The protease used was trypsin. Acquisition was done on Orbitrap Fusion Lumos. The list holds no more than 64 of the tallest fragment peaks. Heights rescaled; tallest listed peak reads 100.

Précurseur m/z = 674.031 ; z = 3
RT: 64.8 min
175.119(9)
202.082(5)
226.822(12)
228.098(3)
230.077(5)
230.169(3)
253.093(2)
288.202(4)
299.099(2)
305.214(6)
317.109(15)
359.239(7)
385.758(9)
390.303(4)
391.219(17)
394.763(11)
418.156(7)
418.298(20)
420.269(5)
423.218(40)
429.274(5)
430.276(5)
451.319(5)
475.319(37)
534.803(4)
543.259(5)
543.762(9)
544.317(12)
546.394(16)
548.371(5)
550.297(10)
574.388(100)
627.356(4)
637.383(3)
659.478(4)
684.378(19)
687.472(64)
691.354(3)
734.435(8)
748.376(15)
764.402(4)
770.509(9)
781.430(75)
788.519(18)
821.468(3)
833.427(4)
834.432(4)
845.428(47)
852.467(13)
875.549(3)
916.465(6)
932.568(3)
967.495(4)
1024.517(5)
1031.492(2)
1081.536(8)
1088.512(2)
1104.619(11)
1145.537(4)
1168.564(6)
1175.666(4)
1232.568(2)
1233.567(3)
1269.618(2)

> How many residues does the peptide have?
18 residues long.

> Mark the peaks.
175.119 (y1 +R); 288.202 (y2 +I); 359.239 (y3 +A); 430.276 (y4 +A); 544.317 (y5 +N); 691.354 (y6 +M[Oxidation]); 748.376 (y7 +G); 845.428 (y8 +P); 423.218 (y8++); 916.465 (y9 +A); 1031.492 (y10 +D); 1088.512 (y11 +G); 1145.537 (y12 +G); 1232.568 (y13 +S); 418.298 (b1 +[TMTpro]-I); 475.319 (b2 +G); 574.388 (b3 +V); 687.472 (b4 +L); 788.519 (b5 +T); 875.549 (b6 +S); 932.568 (b7 +G); 1104.619 (b9 +GD); 1175.666 (b10 +A); 627.356 (y6-CH4SO); 684.378 (y7-CH4SO); 781.430 (y8-CH4SO); 391.219 (y8-CH4SO++); 852.467 (y9-CH4SO); 967.495 (y10-CH4SO); 1024.517 (y11-CH4SO); 1081.536 (y12-CH4SO); 1168.564 (y13-CH4SO); 1269.618 (y14-CH4SO); 770.509 (b5-H2O); 390.303 (a1); 546.394 (a3); 659.478 (a4); 202.082 (SGG internal); 230.077 (GGD internal); 317.109 (SGGD internal); 305.214 (cleaved tag); 1233.567 (y13 M+1)

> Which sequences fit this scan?
[TMTpro]-IGVLTSGGDAPGM[Oxidation]NAAIR
Conf.: 99%

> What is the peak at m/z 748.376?
For m/z 748.376, the assignment is y7: the last 7 residues (GMNAAIR), charge 1+.

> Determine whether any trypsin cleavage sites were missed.
Missed sites: 0.

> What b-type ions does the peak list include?
b1, b2, b3, b4, b5, b6, b7, b9 and b10.

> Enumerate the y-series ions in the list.
y1, y2, y3, y4, y5, y6, y7, y8, y9, y10, y11, y12 and y13.